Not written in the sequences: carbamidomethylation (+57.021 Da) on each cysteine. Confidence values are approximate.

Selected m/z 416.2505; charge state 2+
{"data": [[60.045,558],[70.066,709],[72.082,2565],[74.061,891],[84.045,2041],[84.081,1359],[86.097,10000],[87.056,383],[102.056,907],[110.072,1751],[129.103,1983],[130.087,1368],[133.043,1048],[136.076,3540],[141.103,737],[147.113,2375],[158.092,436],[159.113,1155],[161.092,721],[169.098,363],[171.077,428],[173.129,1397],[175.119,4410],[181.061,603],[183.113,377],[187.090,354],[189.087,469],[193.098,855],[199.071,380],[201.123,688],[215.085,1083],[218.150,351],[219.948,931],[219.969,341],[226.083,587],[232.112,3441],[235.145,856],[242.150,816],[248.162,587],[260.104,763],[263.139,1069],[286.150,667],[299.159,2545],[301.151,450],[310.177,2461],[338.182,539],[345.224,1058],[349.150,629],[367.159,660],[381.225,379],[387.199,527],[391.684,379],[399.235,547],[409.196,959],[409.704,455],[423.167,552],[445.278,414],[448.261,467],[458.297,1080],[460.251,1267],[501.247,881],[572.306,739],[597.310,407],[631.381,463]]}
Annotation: 147.113 -> y1 +K; 218.150 -> y2 +A; 445.278 -> y4 +NL; 631.381 -> y6 +SV; 201.123 -> b2 +LS; 129.103 -> y1-H2O; 130.087 -> y1-NH3; 183.113 -> b2-H2O; 173.129 -> a2; 301.151 -> internal-SVN; 60.045 -> immonium S; 72.082 -> immonium V; 84.081 -> immonium K-NH3; 86.097 -> immonium L/I; 87.056 -> immonium N
Best candidate: LSSVNLAK
Reliability: 0.98
Modifications: none | Elemental formula: C36H66N10O12 | Share of listed intensity explained: 33% | Cleavages seen: 4 of 7 | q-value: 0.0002 | Precursor neutral mass: 830.486 Da | Residues whose order the peaks leave open: L1-S2, S3-V4, N5-L6

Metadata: The sample originates from Drosophila melanogaster. Sample conditions: material: flight muscle. The digest was prepared with trypsin. Instrument = Q Exactive HF; fragmentation = HCD.